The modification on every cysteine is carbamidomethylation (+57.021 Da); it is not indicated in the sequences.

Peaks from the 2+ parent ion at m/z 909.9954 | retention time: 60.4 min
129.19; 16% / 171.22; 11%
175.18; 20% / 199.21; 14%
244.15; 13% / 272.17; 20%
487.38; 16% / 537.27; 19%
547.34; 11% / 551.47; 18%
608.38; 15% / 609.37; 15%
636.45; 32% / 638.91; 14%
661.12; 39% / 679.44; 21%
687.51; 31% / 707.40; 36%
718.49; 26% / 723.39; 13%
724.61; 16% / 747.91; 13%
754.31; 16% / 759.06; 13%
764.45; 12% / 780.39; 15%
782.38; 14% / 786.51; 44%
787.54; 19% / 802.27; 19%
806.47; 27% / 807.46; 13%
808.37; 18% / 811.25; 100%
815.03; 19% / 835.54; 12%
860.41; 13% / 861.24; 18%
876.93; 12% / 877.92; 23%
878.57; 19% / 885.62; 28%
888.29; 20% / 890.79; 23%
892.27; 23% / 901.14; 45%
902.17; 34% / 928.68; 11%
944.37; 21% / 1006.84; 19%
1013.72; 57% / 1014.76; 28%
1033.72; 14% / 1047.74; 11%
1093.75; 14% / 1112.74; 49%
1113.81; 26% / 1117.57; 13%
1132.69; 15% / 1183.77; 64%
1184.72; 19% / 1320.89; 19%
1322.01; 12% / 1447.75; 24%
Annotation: y1 = 175.18, y4 = 487.38, y6 = 687.51, y7 = 786.51, y8 = 885.62, y9 = 1013.72, y10 = 1112.74, y11 = 1183.77, y12 = 1320.89, y12 2+ = 661.12, y13 2+ = 718.49, y15 2+ = 811.25, b2 = 199.21, b6 = 636.45, b7 = 707.40, b8 = 806.47, b10 = 1033.72, b11 = 1132.69, b15 2+ = 759.06, a2 = 171.22, a6 = 608.38, a7 = 679.44, precursor-H2O 2+ = 901.14, y7 13C = 787.54, b8 13C = 807.46, y9 13C = 1014.76, y10 13C = 1113.81, y11 13C = 1184.72, y12 13C = 1322.01
Matches:
1) VVGQDHAVQVVAEAIQR (almost certain)
PTMs: none
Elemental formula: C78H131N25O25
Matched intensity: 59%
Protein match: ClpB, putative (TGME49_275690, S8FDW1)
Protein's organism: Toxoplasma gondii
Measured neutral mass: 1817.976 Da
Order taken from the database: G3-Q4, A12-E13, A14-I15

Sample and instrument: The sample derives from Toxoplasma gondii. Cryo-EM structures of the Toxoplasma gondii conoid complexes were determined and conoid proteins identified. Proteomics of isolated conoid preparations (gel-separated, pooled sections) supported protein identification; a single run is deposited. The protease here was trypsin. The data come from Orbitrap Eclipse. Fragment tolerance: 0.5 m/z.